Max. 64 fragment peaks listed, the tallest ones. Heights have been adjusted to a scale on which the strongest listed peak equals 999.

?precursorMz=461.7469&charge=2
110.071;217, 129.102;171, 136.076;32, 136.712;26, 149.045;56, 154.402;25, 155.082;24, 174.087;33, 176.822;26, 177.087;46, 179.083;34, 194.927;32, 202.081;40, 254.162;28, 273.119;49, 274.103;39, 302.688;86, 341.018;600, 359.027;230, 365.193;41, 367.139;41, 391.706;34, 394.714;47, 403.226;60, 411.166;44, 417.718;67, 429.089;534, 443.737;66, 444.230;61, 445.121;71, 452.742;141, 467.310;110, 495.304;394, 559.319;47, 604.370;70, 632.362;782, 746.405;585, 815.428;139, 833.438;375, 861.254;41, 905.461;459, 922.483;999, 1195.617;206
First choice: RPAGLHNSA
Est. probability: 99%
Modified residues: none | Intensity explained: 56% | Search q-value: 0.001 | Taxon: Homo sapiens | Observed mass: 921.479 Da | Residues the ladder does not order: R1-P2, A3-L5
Assignments:
  177.087 y2
  254.162 b2
  495.304 b5
  632.362 b6
  746.405 b7
  833.438 b8
  273.119 y3-H2O
  274.103 y3-NH3
  411.166 y4-NH3
  365.193 b4-NH3
  815.428 b8-H2O
  467.310 a5
  604.370 a6
  452.742 precursor-H2O 2+
  922.483 precursor
  110.071 imm(H)

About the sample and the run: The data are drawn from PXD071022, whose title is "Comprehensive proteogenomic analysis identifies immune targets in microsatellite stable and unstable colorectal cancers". The material is from Homo sapiens. Experimental condition: material: primary tumor tissue (colon); clinical group: colorectal adenocarcinoma; extract: HLA class I peptides (W6/32 immunoprecipitation). Prep note: protease digestion skipped. Source instrument: Orbitrap Ascend.